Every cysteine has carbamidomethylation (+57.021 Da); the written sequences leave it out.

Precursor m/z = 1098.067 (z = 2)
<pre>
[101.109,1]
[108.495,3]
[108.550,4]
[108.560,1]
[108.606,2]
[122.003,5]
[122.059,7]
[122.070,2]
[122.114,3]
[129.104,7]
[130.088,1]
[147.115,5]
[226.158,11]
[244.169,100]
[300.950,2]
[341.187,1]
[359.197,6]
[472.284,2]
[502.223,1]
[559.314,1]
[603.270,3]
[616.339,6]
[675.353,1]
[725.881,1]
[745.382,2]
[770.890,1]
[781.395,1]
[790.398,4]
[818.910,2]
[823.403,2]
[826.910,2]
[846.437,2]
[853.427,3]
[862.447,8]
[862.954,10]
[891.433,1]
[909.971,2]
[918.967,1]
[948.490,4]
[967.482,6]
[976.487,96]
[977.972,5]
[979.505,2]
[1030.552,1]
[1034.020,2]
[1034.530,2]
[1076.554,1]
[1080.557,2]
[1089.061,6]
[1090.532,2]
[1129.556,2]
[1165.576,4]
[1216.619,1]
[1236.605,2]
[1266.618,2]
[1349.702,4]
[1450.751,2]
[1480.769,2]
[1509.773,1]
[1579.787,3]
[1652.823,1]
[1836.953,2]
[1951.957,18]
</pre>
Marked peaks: 147.115 is y1 +K; 244.169 is y2 +P; 359.197 is y3 +D; 472.284 is y4 +I; 559.314 is y5 +S; 616.339 is y6 +G; 745.382 is y7 +E; 846.437 is y8 +T; 1030.552 is y10 +AL; 1216.619 is y12 +GE; 1509.773 is y14 +HR; 948.490 is y18^2; 823.403 is b8; 979.505 is b9 +R; 1165.576 is b11 +GE; 1236.605 is b12 +A; 1349.702 is b13 +L; 675.353 is b13^2; 1450.751 is b14 +T; 725.881 is b14^2; 1579.787 is b15 +E; 790.398 is b15^2; 818.910 is b16^2 +G; 1836.953 is b18 +SI; 918.967 is b18^2; 1951.957 is b19 +D; 976.487 is b19^2; 129.104 is y1-H2O; 130.088 is y1-NH3; 226.158 is y2-H2O; 341.187 is y3-H2O; 781.395 is b15-H2O^2; 853.427 is b17-H2O^2; 909.971 is b18-H2O^2; 967.482 is b19-H2O^2; 1089.061 is prec-H2O^2; 101.109 is immonium K
Peptide matches:
* VAEGDTIHRGEALTEGSIDPK (prob. 0.99)
Mods: none | Molecular formula: C92H151N27O35 | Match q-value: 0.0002 | Source protein: DNA-directed RNA polymerase subunit beta' (rpoC, A0A2R7ZTM7)

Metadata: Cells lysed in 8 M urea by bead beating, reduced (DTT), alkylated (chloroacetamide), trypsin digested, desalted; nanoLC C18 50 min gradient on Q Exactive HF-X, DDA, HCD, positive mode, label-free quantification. The sample: material: bacterial cells; medium: meat simulation medium; time: exponential growth phase. Protein digestion was performed with trypsin. Instrument: Q Exactive HF-X, HCD.